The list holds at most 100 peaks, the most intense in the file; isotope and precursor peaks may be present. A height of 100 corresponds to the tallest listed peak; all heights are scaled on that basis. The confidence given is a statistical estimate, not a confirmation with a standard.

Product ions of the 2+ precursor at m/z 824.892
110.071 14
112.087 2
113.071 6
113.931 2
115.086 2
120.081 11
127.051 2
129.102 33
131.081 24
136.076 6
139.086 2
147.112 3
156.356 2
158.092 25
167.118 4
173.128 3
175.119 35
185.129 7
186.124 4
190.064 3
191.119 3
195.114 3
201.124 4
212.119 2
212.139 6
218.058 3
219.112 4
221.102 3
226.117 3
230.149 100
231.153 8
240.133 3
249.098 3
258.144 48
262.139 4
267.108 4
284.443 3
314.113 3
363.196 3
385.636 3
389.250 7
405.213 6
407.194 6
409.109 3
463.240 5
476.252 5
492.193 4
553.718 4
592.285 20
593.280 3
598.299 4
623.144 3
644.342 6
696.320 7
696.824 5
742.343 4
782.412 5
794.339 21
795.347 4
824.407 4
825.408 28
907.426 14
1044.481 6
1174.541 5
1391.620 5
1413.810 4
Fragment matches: 110.071 [immonium H], 112.087 [immonium R-NH3], 120.081 [immonium F], 131.081 [a1+], 158.092 [y1-NH3+], 173.128 [int(IS-CO)], 175.119 [y1+], 191.119 [int(FA-CO)], 201.124 [int(IS)], 219.112 [int(FA)], 230.149 [a2+], 231.153 [a2+ isotope], 240.133 [b2-H2O+], 249.098 [int(EH-H2O)], 258.144 [b2+], 267.108 [int(EH)], 405.213 [b3+], 463.240 [y3+], 476.252 [b4+], 592.285 [y4+], 696.320 [y11++], 696.824 [y11++ isotope], 742.343 [b6+], 794.339 [y6+], 795.347 [y6+ isotope], 907.426 [y7+], 1044.481 [y8+], 1391.620 [y11+]
Peptide call: (cam)-TVFAEHISDEC(cam)KR
Reliability: medium
Observed mass: 1647.769 Da

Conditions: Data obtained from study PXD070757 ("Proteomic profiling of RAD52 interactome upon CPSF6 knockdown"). The sample was sourced from Homo sapiens. Recorded for this sample: strain: HEK293T; material: cells; treatment: RAD52-FLAG bait; extract: anti-FLAG immunoprecipitation. Proteolysis was carried out with trypsin. The mass spectrometer used was Q Exactive, with HCD as the fragmentation method.